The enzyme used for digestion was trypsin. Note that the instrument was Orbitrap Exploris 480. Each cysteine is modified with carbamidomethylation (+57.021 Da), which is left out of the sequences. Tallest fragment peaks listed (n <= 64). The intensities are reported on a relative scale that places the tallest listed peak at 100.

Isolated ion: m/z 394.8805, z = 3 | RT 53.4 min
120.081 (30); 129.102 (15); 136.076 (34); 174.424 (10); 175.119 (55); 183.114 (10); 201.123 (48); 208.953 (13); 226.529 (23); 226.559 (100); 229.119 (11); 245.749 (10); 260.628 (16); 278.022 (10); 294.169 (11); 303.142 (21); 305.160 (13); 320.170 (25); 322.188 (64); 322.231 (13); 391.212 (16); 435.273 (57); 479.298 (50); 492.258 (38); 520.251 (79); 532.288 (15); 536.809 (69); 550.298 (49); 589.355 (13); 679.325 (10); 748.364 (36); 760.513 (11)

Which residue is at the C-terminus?
Arginine, symbol R.

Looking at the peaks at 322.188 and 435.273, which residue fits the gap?
Gap 113.085: leucine or isoleucine (L/I), residue mass 113.084.

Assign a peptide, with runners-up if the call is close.
YRAELDLFR - very strong, 99%

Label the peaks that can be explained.
m/z 520.251: b4
m/z 322.188: y2
m/z 435.273: y3
m/z 175.119: y1
m/z 550.298: y4
m/z 201.123: int(LD-28)
m/z 492.258: a4
m/z 748.364: b6
m/z 136.076: imm(Y)
m/z 120.081: imm(F)
m/z 320.170: b2
m/z 303.142: b2-17
m/z 260.628: b4^2
m/z 391.212: b3
m/z 532.288: y4-18
m/z 305.160: y2-17
m/z 229.119: int(LD)

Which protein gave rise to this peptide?
Creatinase/aminopeptidase (FOMPIDRAFT_1025722, S8DQN6, Fomitopsis schrenkii), residues 370 to 378.

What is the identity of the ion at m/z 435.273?
The identity of the m/z 435.273 peak is y3: the last 3 residues (LFR), charge 1+.

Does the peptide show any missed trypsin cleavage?
The peptide has 1, after R2.